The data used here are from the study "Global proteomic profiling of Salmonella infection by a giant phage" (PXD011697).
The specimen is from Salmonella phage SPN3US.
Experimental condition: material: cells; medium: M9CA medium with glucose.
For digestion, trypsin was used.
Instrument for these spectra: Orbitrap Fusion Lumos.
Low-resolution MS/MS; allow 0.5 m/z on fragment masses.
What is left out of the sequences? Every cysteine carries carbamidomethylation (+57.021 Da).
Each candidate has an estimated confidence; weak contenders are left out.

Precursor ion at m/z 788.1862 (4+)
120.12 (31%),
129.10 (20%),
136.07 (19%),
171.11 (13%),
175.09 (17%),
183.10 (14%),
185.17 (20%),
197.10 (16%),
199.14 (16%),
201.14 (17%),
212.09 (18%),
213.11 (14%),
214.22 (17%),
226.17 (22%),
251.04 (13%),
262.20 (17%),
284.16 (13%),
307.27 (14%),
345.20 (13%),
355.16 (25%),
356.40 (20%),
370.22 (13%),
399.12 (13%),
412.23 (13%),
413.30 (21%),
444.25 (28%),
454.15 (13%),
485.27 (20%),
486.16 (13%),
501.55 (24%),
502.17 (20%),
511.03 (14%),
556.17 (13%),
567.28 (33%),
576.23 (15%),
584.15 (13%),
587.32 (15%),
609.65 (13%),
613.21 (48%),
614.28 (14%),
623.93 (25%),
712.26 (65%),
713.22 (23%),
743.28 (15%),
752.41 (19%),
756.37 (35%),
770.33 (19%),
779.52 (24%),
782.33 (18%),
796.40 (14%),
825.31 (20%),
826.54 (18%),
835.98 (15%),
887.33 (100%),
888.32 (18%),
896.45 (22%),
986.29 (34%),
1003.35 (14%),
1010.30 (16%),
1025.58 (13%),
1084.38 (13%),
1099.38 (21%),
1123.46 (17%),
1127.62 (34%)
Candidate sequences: {"HIYAQVIAPNGSEVLVAASTVEKAIAEQLK": "90%"}
Modified residues: none | Formula: C141H233N37O44 | Theoretical neutral mass: 3148.7132 Da | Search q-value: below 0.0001 | Precursor neutral mass: 3148.716 Da | Residues whose order the peaks leave open: H1-I2, Y3-A4, P9-V14, V16-K30
Identified fragments: Imm-Y 136.07, b2 251.04, b5^2 307.27, b7^2 413.30, b4 485.27, b5 613.21, b5 isotope 614.28, b6 712.26, b6 isotope 713.22, y15^2 779.52, b7 825.31, y16^2 835.98, b8 896.45, y22^2 1127.62